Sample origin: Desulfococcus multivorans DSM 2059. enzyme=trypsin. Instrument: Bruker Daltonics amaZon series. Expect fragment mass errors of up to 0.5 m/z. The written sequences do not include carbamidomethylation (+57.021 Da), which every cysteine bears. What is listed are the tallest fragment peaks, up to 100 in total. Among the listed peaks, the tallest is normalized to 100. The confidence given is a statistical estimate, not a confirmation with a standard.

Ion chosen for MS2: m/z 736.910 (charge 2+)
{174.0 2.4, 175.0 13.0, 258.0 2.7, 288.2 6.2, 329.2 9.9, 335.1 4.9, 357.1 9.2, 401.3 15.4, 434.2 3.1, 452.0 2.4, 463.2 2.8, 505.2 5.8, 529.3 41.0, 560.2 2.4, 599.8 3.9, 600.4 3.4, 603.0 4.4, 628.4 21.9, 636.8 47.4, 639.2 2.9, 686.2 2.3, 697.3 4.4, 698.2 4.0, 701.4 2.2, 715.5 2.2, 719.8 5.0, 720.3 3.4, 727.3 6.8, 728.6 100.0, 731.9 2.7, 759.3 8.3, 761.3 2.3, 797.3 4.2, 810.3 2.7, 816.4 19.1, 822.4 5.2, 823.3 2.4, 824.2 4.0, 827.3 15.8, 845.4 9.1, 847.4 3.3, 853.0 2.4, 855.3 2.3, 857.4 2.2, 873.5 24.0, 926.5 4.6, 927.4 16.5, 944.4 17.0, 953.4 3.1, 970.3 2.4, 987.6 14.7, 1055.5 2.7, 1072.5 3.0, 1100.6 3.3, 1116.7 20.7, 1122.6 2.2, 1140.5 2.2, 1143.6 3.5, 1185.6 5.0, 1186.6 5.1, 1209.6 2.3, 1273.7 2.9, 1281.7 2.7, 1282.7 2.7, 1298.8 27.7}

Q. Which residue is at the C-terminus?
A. Arginine, R.

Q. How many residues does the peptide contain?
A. Residues: 14.

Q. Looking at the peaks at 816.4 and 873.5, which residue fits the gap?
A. Here the gap is 57.1, a match for glycine (G) with its residue mass of 57.0.

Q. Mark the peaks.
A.
175.0	y1 +R
288.2	y2 +I
401.3	y3 +I
529.3	y4 +Q
628.4	y5 +V
759.3	y6 +M
816.4	y7 +G
873.5	y8 +G
987.6	y9 +N
1116.7	y10 +E
636.8	y12^2+ +GV
258.0	b3 +SIG
357.1	b4 +V
600.4	b6 +EN
845.4	b9 +GGM
944.4	b10 +V
1072.5	b11 +Q
1185.6	b12 +I
1298.8	b13 +I
639.2	b7-18
697.3	b8-17
827.3	b9-18
926.5	b10-18
927.4	b10-17
1055.5	b11-17
1281.7	b13-17
329.2	a4
1282.7	b13-17 iso1

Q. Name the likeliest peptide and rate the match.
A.
- SIGVENGGMVQIIR (prob. 99%)

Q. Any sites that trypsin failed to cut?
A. The peptide contains none.

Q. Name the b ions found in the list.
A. b3, b4, b6, b9, b10, b11, b12 and b13.

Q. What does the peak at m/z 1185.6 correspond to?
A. The peak at m/z 1185.6 comes from b12, that is, the first 12 residues (SIGVENGGMVQI), charge 1+.